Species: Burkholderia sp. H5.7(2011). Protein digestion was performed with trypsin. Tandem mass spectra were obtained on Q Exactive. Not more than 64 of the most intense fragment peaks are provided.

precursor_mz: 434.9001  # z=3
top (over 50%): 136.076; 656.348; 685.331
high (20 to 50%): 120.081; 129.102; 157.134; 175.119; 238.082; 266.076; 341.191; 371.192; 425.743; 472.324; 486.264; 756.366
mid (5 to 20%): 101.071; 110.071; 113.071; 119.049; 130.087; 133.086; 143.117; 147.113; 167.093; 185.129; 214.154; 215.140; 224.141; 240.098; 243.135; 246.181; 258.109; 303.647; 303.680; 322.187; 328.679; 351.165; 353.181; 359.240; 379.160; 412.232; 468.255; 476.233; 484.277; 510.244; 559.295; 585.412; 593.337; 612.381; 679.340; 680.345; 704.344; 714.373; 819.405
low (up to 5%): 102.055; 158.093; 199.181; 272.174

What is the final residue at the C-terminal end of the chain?
K (lysine).

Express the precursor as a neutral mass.
From (m/z − 1.00728) × 3 we get 1301.678 Da.

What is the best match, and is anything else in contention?
IEQLYPFAH(cam)K [0.90]

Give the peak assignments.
{"101.071": "imm Q", "102.055": "imm E", "110.071": "imm H", "120.081": "imm F", "129.102": "y1-H2O", "130.087": "y1-NH3", "136.076": "imm Y", "147.113": "y1", "215.140": "a2", "243.135": "b2", "328.679": "y5++", "341.191": "y2", "353.181": "b3-H2O", "371.192": "b3", "412.232": "y3", "484.277": "b4", "510.244": "internal PFAH(cam)", "559.295": "y4", "656.348": "y5", "819.405": "y6"}

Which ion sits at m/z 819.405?
m/z 819.405 = y6; the last 6 residues (YPFAHK), charge 1+.

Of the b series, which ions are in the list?
b2, b3 and b4.

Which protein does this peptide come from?
2-oxoglutarate dehydrogenase E1 component (E3D37_08625, A0AAX2RVS6, Burkholderia cepacia), residues 859 to 868 (not unique: other genes encoding it, 4).

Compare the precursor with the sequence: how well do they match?
Calculated m/z 434.8996 implies an error of +1.3 ppm.